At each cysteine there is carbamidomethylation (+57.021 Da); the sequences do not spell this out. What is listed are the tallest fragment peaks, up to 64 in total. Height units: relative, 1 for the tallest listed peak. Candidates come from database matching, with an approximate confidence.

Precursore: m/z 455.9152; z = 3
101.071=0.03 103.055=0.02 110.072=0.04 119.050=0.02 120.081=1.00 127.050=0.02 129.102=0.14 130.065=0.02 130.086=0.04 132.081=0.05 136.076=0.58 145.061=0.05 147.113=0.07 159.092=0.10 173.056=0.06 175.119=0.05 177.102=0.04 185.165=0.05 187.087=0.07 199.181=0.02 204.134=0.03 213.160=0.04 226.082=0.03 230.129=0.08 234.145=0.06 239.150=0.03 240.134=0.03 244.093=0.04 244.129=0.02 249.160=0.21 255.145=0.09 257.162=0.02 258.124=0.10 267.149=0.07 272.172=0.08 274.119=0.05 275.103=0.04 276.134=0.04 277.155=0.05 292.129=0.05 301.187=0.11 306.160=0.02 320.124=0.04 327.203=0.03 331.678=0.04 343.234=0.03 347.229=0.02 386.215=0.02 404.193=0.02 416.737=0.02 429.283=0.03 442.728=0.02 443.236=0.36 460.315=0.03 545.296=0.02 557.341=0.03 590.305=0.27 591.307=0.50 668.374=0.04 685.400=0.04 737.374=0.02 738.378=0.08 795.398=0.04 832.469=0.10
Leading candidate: YLAWFQQKPGK
Match probability: 0.98
Modifications: none
Precursor mass error: -0.2 ppm
Bond coverage: 8 of 10
Residues whose order the peaks leave open: Y1-L2, A3-W4
Fragment assignments:
m/z 147.113: y1
m/z 204.134: y2
m/z 301.187: y3
m/z 429.283: y4
m/z 557.341: y5
m/z 685.400: y6
m/z 832.469: y7
m/z 416.737: y7^2+
m/z 545.296: y9^2+
m/z 277.155: b2
m/z 129.102: y1-18
m/z 130.086: y1-17
m/z 668.374: y6-17
m/z 249.160: a2
m/z 230.129: int AW-28
m/z 257.162: int QK
m/z 258.124: int AW
m/z 276.134: int FQ
m/z 404.193: int FQQ
m/z 101.071: Imm-Q
m/z 120.081: Imm-F
m/z 136.076: Imm-Y
m/z 159.092: Imm-W

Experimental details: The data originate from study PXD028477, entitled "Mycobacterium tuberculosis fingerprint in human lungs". Species in the dataset: Homo sapiens and Mycobacterium tuberculosis H37Rv. Recorded for this sample: material: exhaled breath condensate; extract: total protein, trypsin digest. The protease used was trypsin. The instrument used was Q Exactive HF-X.